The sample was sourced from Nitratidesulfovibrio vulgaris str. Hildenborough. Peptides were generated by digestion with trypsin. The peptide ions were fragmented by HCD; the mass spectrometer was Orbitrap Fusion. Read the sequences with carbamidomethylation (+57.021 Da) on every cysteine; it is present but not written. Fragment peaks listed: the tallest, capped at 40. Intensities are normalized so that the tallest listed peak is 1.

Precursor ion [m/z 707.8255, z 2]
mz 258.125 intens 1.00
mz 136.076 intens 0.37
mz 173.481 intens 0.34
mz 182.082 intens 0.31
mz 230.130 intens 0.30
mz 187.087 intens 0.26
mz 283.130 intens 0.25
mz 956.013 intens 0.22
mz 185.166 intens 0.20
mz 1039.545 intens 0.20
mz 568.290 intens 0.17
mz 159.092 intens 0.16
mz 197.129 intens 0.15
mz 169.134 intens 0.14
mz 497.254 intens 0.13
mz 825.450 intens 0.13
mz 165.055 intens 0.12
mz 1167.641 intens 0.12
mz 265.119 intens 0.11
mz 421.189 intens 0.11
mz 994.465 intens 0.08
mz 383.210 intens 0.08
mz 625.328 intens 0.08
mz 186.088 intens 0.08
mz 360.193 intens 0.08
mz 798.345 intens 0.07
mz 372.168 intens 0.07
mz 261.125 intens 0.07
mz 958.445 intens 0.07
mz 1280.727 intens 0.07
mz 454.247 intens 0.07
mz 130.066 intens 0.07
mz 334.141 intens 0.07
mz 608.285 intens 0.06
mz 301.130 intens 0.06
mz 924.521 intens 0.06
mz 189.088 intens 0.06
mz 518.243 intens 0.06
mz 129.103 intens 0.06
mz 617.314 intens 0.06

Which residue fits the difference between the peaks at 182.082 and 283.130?
Delta = 101.048; match: threonine (T) (residue mass 101.048).

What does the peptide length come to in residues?
Its length is 12 residues.

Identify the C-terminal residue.
It is tyrosine (Y).

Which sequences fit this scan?
AWYPVWNAGSTY
Estimated confidence: 99%

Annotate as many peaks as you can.
imm(Y) (136.076), imm(W) (159.092), internal PV-CO (169.134), y1 (182.082), internal NA (186.088), internal ST (189.088), internal PV (197.129), a2 (230.130), b2 (258.125), internal YP (261.125), y2-H2O (265.119), y2 (283.130), internal WN (301.130), internal YPV (360.193), internal WNA (372.168), internal PVW (383.210), b3 (421.189), internal PVWN (497.254), b4 (518.243), internal PVWNA (568.290), b5 (617.314), y7 (798.345), y9 (994.465)

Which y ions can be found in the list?
y1, y2, y7 and y9.

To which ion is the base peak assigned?
m/z 258.125 is b2: the first 2 residues (AW), charge 1+.

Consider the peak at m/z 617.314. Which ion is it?
Peak at m/z 617.314, assigned b5: the first 5 residues (AWYPV), charge 1+.